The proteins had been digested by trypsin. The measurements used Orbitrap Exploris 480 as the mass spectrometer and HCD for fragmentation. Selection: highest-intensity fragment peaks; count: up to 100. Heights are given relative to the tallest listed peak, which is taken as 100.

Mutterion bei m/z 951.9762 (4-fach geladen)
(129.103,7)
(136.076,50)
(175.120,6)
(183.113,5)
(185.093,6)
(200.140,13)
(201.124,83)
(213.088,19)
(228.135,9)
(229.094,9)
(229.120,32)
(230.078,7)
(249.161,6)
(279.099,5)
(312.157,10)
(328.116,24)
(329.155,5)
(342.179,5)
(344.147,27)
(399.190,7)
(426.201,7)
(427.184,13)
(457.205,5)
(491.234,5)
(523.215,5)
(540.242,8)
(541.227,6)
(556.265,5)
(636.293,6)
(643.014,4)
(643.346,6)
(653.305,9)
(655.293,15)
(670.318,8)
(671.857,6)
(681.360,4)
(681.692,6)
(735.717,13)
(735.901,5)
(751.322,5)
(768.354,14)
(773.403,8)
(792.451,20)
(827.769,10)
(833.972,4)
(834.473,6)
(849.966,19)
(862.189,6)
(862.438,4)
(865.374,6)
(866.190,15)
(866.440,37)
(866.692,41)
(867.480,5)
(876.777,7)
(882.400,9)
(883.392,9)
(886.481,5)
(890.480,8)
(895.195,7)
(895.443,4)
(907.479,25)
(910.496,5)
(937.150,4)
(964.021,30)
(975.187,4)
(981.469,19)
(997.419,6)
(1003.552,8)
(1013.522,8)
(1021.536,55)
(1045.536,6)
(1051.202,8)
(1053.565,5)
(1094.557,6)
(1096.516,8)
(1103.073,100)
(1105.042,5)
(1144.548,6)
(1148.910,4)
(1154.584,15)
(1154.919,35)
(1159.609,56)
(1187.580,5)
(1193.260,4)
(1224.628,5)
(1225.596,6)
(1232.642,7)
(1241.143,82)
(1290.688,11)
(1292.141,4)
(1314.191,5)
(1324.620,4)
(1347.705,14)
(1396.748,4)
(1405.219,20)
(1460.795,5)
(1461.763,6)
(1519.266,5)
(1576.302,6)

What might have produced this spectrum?
DIDPDVNNLDNVYLYDIDDLKEVVEENLAQRR
P(correct): 99%
Could also be: none close

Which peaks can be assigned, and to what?
136.08 (Y immonium), 175.12 (y1), 185.09 (int DP-28), 200.14 (int NL-28), 201.12 (a2), 213.09 (int DP), 228.14 (int NL), 229.09 (int NN), 229.12 (b2), 230.08 (int DN), 279.10 (int YD), 312.16 (int PDV), 328.12 (int DPD), 342.18 (int NNL), 344.15 (b3), 426.20 (int PDVN), 427.18 (int DPDV), 457.21 (int NNLD), 540.24 (int PDVNN), 643.01 (y16^3), 643.35 (y16^3+i), 655.29 (b6), 671.86 (y11^2), 681.36 (y17^3), 681.69 (y17^3+i), 735.72 (y18^3), 735.90 (y12^2), 751.32 (b7-18), 773.40 (y19^3), 792.45 (y13^2), 827.77 (y20^3), 849.97 (y14^2), 865.37 (b8-18), 866.19 (y29^4), 866.44 (y29^4+i), 866.69 (y29^4+2i), 883.39 (b8), 886.48 (y7), 907.48 (y15^2), 937.15 (y23^3), 964.02 (y16^2), 1021.54 (y17^2), 1094.56 (y18-17^2), 1103.07 (y18^2), 1154.58 (y29^3), 1154.92 (y29^3+i), 1159.61 (y19^2), 1232.64 (y20-17^2), 1241.14 (y20^2), 1290.69 (y21^2), 1324.62 (b12), 1347.71 (y22^2), 1405.22 (y23^2), 1461.76 (y24^2)